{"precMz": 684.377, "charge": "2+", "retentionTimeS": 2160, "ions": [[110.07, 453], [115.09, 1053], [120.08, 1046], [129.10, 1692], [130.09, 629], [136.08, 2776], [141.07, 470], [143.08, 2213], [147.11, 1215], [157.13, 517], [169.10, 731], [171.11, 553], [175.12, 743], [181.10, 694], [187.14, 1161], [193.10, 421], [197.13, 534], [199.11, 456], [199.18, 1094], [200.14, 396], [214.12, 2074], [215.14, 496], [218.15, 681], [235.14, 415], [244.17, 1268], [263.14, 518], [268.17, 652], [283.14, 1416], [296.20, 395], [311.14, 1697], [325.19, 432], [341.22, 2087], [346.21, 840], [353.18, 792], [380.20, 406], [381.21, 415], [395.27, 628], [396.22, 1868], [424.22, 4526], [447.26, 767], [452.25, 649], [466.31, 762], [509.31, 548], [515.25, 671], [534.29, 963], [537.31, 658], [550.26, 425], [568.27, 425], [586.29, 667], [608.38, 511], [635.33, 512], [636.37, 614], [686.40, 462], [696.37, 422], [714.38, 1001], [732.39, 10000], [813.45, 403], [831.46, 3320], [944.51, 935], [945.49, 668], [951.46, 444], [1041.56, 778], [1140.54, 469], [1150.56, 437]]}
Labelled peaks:
  732.39 y(8)
  424.22 b(5)
  831.46 y(9)
  143.08 b(2)
  214.12 b(3)
  396.22 a(5)
  129.10 y(1)-18
  147.11 y(1)
  115.09 a(2)
  714.38 y(8)-18
  534.29 y(6)
  346.21 y(4)
  353.18 int AALN[Ammonia-loss]
  1041.56 y(11)
  447.26 y(5)
  181.10 int PT-18
  218.15 y(2)
  515.25 int PTSTGA
  130.09 y(1)-17
  636.37 b(7)
  171.11 int PT-28
  197.13 int VP
  635.33 y(7)
  608.38 a(7)
  199.11 int PT
  813.45 y(9)-18
  200.14 y(2)-18
Sequence: AAALN[Ammonia-loss]IVPTSTGAAK
Probability: 75%
Neutral mass: 1366.739 Da

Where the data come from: The sample was digested using trypsin. Peptide fragmentation: HCD.